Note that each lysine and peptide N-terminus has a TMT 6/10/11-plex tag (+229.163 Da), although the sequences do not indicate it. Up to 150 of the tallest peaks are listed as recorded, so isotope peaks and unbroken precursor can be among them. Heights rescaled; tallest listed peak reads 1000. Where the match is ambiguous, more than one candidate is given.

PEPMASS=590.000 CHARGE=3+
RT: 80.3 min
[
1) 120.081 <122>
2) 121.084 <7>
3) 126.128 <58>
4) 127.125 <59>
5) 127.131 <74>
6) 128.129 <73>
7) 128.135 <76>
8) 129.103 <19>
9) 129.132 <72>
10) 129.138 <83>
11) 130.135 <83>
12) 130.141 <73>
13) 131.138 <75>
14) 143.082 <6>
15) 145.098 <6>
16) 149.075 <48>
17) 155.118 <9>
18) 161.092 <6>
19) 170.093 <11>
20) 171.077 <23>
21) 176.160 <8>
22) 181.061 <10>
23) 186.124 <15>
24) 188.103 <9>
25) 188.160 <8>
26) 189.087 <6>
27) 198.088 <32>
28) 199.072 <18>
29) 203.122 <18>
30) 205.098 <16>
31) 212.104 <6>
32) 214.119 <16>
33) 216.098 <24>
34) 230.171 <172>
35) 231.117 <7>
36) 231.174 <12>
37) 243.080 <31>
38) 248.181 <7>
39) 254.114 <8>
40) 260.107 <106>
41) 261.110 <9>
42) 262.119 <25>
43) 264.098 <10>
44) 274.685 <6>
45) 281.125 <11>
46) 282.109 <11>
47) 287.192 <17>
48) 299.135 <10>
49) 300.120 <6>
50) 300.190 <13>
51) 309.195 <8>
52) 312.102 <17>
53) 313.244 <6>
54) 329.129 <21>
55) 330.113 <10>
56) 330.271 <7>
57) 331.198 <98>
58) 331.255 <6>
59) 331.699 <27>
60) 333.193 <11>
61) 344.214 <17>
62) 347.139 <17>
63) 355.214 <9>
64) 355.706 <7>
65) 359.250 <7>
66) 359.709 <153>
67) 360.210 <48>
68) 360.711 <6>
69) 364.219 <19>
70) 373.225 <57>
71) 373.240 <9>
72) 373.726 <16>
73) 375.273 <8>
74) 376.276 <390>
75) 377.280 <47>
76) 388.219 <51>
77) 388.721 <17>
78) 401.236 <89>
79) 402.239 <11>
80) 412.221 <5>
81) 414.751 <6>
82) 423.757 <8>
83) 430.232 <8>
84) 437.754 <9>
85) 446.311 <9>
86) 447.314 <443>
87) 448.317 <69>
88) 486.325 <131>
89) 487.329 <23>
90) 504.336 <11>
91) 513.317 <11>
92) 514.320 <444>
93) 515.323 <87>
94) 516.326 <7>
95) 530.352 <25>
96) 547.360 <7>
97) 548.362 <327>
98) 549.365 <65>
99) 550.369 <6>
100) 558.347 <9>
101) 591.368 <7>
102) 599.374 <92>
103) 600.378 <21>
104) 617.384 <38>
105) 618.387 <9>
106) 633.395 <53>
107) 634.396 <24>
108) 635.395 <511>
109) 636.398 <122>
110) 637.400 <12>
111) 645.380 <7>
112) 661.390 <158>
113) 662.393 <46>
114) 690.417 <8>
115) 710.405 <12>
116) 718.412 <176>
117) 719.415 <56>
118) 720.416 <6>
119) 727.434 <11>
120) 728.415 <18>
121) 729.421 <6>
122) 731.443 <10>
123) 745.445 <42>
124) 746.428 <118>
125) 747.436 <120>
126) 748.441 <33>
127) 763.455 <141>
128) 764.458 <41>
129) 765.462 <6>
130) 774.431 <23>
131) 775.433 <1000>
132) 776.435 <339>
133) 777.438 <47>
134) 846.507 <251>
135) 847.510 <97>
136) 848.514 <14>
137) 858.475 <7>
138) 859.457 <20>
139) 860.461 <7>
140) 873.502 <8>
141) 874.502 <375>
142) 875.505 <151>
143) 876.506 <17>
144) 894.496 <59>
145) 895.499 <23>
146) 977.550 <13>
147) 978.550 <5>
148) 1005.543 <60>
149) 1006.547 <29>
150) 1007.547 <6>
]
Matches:
1. GGGLFGGVMQSTAK, 99%
Modified residues: only the fixed ones
Chemical formula: C72[13C]8H132N18[15N]2O22S
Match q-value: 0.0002
Species: Drosophila melanogaster
Assigned peaks:
120.081: Imm-F
121.084: Imm-F M+1
126.128: tag reporter
127.125: tag reporter
127.131: tag reporter
128.129: tag reporter
128.135: tag reporter
129.132: tag reporter
129.138: tag reporter
130.135: tag reporter
130.141: tag reporter
131.138: tag reporter
161.092: ST-CO internal
171.077: ST-H2O internal
188.103: QS-CO internal
189.087: ST internal
198.088: QS-H2O internal
203.122: VM-CO internal
205.098: FG internal
214.119: GGV internal
216.098: QS internal
230.171: cleaved tag
231.117: VM internal
231.174: cleaved tag M+1
260.107: MQ internal
261.110: MQ internal M+1
262.119: FGG internal
274.685: y3(2+)
287.192: b1
309.195: y4-H2O(2+)
329.129: MQS-H2O internal
344.214: b2
347.139: MQS internal
359.250: y1-NH3
373.225: y5-H2O(2+)
373.240: a3
373.726: y5-H2O(2+) M+1
376.276: y1
377.280: y1 M+1
401.236: b3
402.239: b3 M+1
447.314: y2
448.317: y2 M+1
486.325: a4
487.329: a4 M+1
514.320: b4
515.323: b4 M+1
516.326: b4 M+2
530.352: y3-H2O
548.362: y3
549.365: y3 M+1
550.369: y3 M+2
617.384: y4-H2O
618.387: y4-H2O M+1
633.395: a5
634.396: a5 M+1
635.395: y4
636.398: y4 M+1
637.400: y4 M+2
661.390: b5
662.393: b5 M+1
690.417: a6
718.412: b6
719.415: b6 M+1
720.416: b6 M+2
745.445: y5-H2O
746.428: y5-NH3
747.436: a7
748.441: a7 M+1
763.455: y5
764.458: y5 M+1
765.462: y5 M+2
775.433: b7
776.435: b7 M+1
777.438: b7 M+2
846.507: a8
847.510: a8 M+1
848.514: a8 M+2
874.502: b8
875.505: b8 M+1
876.506: b8 M+2
894.496: y6
895.499: y6 M+1
977.550: a9
978.550: a9 M+1
1005.543: b9
1006.547: b9 M+1
1007.547: b9 M+2

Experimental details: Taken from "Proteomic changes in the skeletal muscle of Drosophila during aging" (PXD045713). Species of origin: Drosophila melanogaster. Sample details: run type: fraction series; strain: w1118; material: thorax (skeletal muscle), male; mixed conditions: age 1 week and 8 weeks; fraction: 9. Peptides were generated by digestion with trypsin. Acquired on Orbitrap Fusion with HCD.